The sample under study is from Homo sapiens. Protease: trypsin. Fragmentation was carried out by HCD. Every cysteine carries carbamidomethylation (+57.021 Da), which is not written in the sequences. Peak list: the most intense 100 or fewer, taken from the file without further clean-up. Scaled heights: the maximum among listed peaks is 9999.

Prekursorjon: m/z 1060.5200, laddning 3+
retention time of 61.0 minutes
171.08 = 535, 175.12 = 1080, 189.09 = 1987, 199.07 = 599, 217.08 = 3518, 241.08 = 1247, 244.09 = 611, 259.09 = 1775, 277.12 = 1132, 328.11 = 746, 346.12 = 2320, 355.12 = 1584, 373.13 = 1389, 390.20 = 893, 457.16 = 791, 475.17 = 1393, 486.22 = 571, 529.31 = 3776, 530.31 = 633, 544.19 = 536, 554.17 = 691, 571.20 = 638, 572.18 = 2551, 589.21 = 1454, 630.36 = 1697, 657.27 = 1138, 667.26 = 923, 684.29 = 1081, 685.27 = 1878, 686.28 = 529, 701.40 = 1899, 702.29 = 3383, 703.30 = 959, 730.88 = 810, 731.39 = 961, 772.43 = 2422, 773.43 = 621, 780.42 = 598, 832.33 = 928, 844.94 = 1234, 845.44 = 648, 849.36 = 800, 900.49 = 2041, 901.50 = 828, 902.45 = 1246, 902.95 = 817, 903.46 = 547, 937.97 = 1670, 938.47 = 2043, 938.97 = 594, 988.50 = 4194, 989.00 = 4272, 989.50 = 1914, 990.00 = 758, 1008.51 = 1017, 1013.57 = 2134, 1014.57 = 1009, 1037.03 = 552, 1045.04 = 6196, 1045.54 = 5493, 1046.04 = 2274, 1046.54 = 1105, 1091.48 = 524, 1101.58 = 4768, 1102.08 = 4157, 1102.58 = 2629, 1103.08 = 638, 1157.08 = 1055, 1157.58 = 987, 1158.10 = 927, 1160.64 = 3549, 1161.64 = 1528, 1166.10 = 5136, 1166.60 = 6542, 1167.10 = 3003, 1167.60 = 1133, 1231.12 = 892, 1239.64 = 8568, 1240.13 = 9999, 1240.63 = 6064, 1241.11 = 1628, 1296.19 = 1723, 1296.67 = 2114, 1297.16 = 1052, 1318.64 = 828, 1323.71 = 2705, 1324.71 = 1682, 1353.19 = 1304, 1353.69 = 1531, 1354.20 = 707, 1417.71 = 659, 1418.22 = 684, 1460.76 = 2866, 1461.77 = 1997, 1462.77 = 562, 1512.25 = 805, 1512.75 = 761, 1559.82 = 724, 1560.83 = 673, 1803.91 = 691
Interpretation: SEEENLFEIITADEVHYFLQAATPKER
Conf.: near certain
Theoretical neutral mass: 3178.5459 Da
Matched intensity: 93%
Taxon: Homo sapiens
Ion assignments: [(1240.13, "y21++ iso1"), (1239.64, "y21++"), (1166.60, "y20++ iso1"), (1045.04, "y18++"), (1240.63, "y21++ iso2"), (1045.54, "y18++ iso1"), (1166.10, "y20++"), (1101.58, "y19++"), (989.00, "y17++ iso1"), (988.50, "y17++"), (1102.08, "y19++ iso1"), (529.31, "y4"), (1160.64, "y10"), (217.08, "b2"), (702.29, "b6"), (1167.10, "y20++ iso2"), (1460.76, "y12"), (1323.71, "y11"), (1102.58, "y19++ iso2"), (572.18, "b5-NH3"), (772.43, "y7"), (346.12, "b3"), (1046.04, "y18++ iso2"), (1013.57, "y9"), (938.47, "y16++ iso1"), (900.49, "y8"), (1461.77, "y12 iso1"), (189.09, "a2"), (989.50, "y17++ iso2"), (701.40, "y6"), (685.27, "b6-NH3"), (259.09, "internal EE"), (1296.19, "y22++"), (630.36, "y5"), (1324.71, "y11 iso1"), (937.97, "y16++"), (355.12, "internal EEN-H2O"), (1353.69, "y23++ iso1"), (1161.64, "y10 iso1"), (589.21, "b5"), (475.17, "b4"), (373.13, "internal EEN"), (1353.19, "y23++"), (241.08, "internal EE-H2O"), (902.45, "y15++"), (844.94, "y14++"), (1167.60, "y20++ iso3"), (277.12, "internal FE"), (1046.54, "y18++ iso3"), (684.29, "b6-H2O"), (175.12, "y1"), (1157.08, "y20-H2O++"), (1014.57, "y9 iso1"), (1157.58, "y20-H2O++ iso1"), (731.39, "y12++ iso1"), (703.30, "b6 iso1"), (832.33, "b7-NH3"), (390.20, "internal LFE"), (1231.12, "y21-NH3++"), (901.50, "y8 iso1"), (902.95, "y15++ iso1"), (730.88, "y12++"), (849.36, "b7"), (457.16, "b4-H2O"), (990.00, "y17++ iso3"), (328.11, "b3-H2O"), (1559.82, "y13"), (1354.20, "y23++ iso2"), (1803.91, "y15"), (1418.22, "y24++ iso1"), (1560.83, "y13 iso1"), (1417.71, "y24++"), (845.44, "y14++ iso1"), (571.20, "b5-H2O"), (1103.08, "y19++ iso3"), (530.31, "y4 iso1"), (773.43, "y7 iso1"), (244.09, "internal EN"), (199.07, "b2-H2O"), (780.42, "y13++"), (938.97, "y16++ iso2"), (486.22, "internal EENL"), (1462.77, "y12 iso2"), (903.46, "y15++ iso2"), (686.28, "b6-NH3 iso1"), (1091.48, "b9")]